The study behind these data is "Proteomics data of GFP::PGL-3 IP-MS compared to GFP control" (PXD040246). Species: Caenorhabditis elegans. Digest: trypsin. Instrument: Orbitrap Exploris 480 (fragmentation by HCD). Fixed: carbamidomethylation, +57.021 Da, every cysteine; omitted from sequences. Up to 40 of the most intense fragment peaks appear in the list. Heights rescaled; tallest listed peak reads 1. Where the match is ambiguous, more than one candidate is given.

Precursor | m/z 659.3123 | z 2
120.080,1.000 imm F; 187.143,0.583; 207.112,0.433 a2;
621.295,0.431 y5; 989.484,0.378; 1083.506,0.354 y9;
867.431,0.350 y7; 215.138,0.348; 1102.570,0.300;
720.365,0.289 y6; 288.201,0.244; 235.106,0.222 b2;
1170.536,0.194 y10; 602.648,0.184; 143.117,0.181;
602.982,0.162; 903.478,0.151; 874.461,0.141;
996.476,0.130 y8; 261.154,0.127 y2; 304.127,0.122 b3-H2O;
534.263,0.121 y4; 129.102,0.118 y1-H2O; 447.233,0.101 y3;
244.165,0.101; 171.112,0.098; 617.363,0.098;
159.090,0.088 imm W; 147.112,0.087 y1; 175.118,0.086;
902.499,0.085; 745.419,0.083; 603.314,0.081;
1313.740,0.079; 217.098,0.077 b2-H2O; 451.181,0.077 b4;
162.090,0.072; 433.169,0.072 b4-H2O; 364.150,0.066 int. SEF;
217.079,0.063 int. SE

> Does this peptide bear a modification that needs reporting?
No modifications to list.

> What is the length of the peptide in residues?
The peptide is 11 residues long.

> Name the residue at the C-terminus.
The residue is lysine (K).

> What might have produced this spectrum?
FSSEFVSSWNK
Reliability: confident
Other contenders: -

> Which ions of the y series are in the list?
y1, y2, y3, y4, y5, y6, y7, y8, y9 and y10.

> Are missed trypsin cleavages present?
Zero.

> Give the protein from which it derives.
FACT complex subunit spt-16 (spt-16, Q9N5R9), residues 140 to 150.

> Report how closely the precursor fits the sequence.
The m/z should be 659.3091 in theory, so the error is +4.8 ppm.